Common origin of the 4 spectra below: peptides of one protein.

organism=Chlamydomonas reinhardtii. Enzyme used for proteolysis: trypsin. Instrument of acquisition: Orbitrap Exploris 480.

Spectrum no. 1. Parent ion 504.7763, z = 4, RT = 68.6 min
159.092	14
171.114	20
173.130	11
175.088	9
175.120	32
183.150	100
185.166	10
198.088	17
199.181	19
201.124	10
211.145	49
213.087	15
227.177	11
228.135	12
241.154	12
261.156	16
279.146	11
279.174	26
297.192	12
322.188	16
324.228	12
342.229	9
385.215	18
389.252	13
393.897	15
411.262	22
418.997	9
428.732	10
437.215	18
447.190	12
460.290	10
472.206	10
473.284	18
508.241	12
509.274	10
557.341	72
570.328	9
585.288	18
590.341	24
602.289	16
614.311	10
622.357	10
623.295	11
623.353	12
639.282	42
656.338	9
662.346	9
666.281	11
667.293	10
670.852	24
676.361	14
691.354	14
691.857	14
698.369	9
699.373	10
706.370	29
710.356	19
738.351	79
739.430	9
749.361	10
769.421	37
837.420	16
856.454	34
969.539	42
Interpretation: KYSEMVVPILSPDPAKNK, near certain
Peak identities:
738.351	b6+
557.341	y5+
969.539	y9+
639.282	b5+
769.421	y7+
856.454	y8+
279.174	y5++
590.341	y11++
411.262	int PILS
710.356	a6+
385.215	y7++
261.156	y2+
837.420	b7+
393.897	y11+++
389.252	y3+
447.190	int SEMV
324.228	int PIL
508.241	b4+
297.192	int PAK
509.274	int PDPAK
428.732	y8++
460.290	y4+

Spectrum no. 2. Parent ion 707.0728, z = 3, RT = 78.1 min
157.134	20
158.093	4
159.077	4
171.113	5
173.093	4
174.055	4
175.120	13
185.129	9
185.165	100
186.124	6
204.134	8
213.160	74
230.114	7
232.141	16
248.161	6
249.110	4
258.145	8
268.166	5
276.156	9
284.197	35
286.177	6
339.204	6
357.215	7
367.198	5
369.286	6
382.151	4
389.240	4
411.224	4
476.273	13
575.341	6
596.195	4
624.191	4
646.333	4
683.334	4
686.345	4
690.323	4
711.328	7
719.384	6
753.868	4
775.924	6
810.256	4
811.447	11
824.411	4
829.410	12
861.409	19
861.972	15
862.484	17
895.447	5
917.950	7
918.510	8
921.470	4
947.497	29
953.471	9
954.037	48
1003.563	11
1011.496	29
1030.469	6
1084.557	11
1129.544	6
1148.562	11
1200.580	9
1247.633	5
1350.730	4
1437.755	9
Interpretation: IVAITALSEKKGGFEVSIEK, near certain
Peak identities:
185.165	a2+
213.160	b2+
954.037	y18++
284.197	b3+
157.134	int AI-CO
861.972	y16++
476.273	y4+
1003.563	y19++
811.447	y15++
1437.755	y13+
185.129	int AI
276.156	y2+
258.145	y2-H2O+
918.510	y17++
357.215	int AITA
775.924	y14++
286.177	int AIT
186.124	int KG
575.341	y5+
719.384	y13++
268.166	int AIT-H2O
171.113	int VA
1350.730	y12+
389.240	y3+
173.093	int TA

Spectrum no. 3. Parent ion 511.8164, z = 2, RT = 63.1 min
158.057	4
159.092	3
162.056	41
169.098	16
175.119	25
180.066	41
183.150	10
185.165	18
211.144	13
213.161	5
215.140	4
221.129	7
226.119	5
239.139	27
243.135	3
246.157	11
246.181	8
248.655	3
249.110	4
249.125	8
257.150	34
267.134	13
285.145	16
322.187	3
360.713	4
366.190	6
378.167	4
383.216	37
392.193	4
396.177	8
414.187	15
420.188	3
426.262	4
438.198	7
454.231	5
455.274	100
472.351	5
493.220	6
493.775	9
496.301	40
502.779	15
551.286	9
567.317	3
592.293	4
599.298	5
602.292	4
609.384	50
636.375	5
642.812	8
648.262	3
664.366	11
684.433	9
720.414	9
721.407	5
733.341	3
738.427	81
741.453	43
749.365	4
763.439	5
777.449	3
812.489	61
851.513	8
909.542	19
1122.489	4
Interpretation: IPAGPDLIVK, near certain
Peak identities:
455.274	y9++
812.489	y8+
741.453	y7+
909.542	y9+
211.144	b2+
664.366	b7+
183.150	a2+
684.433	y6+
551.286	b6+
246.181	y2+
438.198	int PAGPD
636.375	a7+
226.119	int PAG
472.351	y4+
777.449	b8+

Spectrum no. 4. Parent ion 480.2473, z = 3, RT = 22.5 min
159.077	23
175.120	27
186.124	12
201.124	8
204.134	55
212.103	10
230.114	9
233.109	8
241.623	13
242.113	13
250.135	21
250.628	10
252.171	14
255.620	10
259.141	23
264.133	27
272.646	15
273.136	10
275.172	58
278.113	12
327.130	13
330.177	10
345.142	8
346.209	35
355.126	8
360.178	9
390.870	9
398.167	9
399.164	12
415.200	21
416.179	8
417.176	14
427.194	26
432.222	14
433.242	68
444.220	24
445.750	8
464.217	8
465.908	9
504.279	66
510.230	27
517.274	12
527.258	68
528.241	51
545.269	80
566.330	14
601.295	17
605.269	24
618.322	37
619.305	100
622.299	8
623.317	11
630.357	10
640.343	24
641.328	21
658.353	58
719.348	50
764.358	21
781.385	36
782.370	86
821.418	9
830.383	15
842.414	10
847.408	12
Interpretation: KSNNTIYNASAAGK, near certain
Peak identities:
545.269	b5+
433.242	y5+
527.258	b5-H2O+
504.279	y6+
658.353	b6+
275.172	y3+
204.134	y2+
528.241	b5-NH3+
618.322	y7+
781.385	y8+
346.209	y4+
264.133	b5-H2O++
427.194	b4-NH3+
640.343	b6-H2O+
444.220	b4+
159.077	int AS
641.328	b6-NH3+
764.358	y8-NH3+
601.295	y7-NH3+
417.176	int SNNT
278.113	int YN
186.124	y2-H2O+
517.274	a5+
630.357	a6+
273.136	b5++
212.103	int ASA-H2O
330.177	b3+
230.114	int ASA
821.418	b7+

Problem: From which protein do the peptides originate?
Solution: Cytochrome f (petA, P23577).

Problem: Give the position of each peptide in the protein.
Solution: KYSEMVVPILSPDPAKNK (153-170), KSNNTIYNASAAGK (196-209), IVAITALSEKKGGFEVSIEK (210-229), IPAGPDLIVK (239-248).

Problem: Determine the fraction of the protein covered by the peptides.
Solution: Covered residues: 62/317 (20%).